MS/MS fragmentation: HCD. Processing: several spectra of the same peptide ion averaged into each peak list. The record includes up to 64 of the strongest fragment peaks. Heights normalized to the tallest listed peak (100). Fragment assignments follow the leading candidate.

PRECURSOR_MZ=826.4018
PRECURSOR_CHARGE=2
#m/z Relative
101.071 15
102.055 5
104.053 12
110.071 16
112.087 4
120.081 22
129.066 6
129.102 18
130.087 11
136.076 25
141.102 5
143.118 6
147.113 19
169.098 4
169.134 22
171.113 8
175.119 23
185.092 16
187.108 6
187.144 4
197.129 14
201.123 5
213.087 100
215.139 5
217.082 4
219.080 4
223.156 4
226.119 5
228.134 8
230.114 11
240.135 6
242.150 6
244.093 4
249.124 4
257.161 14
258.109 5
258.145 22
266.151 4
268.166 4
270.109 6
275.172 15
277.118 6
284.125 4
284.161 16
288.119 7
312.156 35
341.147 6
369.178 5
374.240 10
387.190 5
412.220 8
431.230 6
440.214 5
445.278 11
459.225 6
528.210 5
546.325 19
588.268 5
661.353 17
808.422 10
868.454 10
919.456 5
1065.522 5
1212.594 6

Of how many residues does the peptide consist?
A total of 15 residues.

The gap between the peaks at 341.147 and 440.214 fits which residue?
The gap comes to 99.067. The residue that fits is valine (V), residue mass 99.068.

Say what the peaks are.
* 147.11 = y1
* 275.17 = y2
* 374.24 = y3
* 445.28 = y4
* 546.33 = y5
* 661.35 = y6
* 808.42 = y7
* 1065.52 = y9
* 1212.59 = y10
* 129.07 = b2
* 226.12 = b3
* 341.15 = b4
* 440.21 = b5
* 129.10 = y1-H2O
* 130.09 = y1-NH3
* 257.16 = y2-H2O
* 258.15 = y2-NH3
* 919.46 = y8-NH3
* 101.07 = a2
* 412.22 = a5
* 270.11 = int. N(deam)TA-H2O
* 284.13 = int. APD
* 288.12 = int. N(deam)TA
* 312.16 = int. PDV
* 387.19 = int. N(deam)TAV
* 459.23 = int. PDVF
* 588.27 = int. PDVFE
* 102.06 = imm(E)
* 120.08 = imm(F)

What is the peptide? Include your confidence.
1. GAPDVFEQFN(deam)TAVQK (confident)

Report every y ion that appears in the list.
y1, y2, y3, y4, y5, y6, y7, y9 and y10.

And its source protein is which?
Leucine-responsive regulatory protein (lrp, P0ACJ0), residues 85 to 99.